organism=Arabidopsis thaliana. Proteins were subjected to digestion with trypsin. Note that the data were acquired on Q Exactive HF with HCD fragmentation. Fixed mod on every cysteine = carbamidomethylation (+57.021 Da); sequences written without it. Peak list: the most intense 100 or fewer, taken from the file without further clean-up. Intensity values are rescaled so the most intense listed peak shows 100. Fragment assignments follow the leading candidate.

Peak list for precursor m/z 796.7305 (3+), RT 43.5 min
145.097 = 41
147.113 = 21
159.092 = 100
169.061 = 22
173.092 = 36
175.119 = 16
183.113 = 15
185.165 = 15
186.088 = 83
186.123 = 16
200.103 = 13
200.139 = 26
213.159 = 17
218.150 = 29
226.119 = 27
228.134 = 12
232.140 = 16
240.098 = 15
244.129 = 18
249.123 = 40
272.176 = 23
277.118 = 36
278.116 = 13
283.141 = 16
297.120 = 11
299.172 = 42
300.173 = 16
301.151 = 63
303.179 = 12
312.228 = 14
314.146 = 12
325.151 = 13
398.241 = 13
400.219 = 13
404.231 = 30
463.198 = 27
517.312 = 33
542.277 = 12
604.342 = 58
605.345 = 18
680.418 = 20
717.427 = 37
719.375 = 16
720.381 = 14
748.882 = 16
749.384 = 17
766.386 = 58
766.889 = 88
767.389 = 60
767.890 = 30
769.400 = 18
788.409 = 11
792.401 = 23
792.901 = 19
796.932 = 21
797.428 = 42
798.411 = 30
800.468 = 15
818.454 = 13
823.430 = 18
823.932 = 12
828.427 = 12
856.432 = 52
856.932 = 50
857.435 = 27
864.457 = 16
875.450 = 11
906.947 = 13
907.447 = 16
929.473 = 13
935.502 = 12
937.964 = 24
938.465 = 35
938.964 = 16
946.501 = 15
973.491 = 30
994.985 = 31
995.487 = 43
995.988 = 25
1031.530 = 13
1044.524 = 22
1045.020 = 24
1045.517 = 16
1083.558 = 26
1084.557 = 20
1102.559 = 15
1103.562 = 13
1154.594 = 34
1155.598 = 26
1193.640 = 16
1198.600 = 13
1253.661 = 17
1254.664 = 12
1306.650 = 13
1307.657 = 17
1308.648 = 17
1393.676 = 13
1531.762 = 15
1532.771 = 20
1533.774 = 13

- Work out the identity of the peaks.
  a2 = 145.10; y1 = 147.11; Imm-W = 159.09; b2 = 173.09; y2-18 = 200.14; y2 = 218.15; b3-18 = 283.14; AQV internal = 299.17; AQV internal 13C = 300.17; b3 = 301.15; b4 = 400.22; y3 = 404.23; y4 = 517.31; y9^2+ = 542.28; y6 = 719.38; y6 13C = 720.38; y13^2+ = 748.88; y13^2+ 13C = 749.38; y14^2+ = 792.40; y14^2+ 13C = 792.90; y16^2+ = 856.43; y16^2+ 13C = 856.93; y16^2+ 13C2 = 857.44; y8-17 = 929.47; y17^2+ = 937.96; y17^2+ 13C = 938.47; y17^2+ 13C2 = 938.96; y8 = 946.50; y18^2+ = 994.99; y18^2+ 13C = 995.49; y18^2+ 13C2 = 995.99; y19^2+ = 1044.52; y19^2+ 13C = 1045.02; y19^2+ 13C2 = 1045.52; y9 = 1083.56; y9 13C = 1084.56; y10 = 1154.59; y10 13C = 1155.60; y11 = 1253.66; y11 13C = 1254.66

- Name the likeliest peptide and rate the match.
  TAQVNYGASGWVAHQVSDIWAK
Certainty: 99%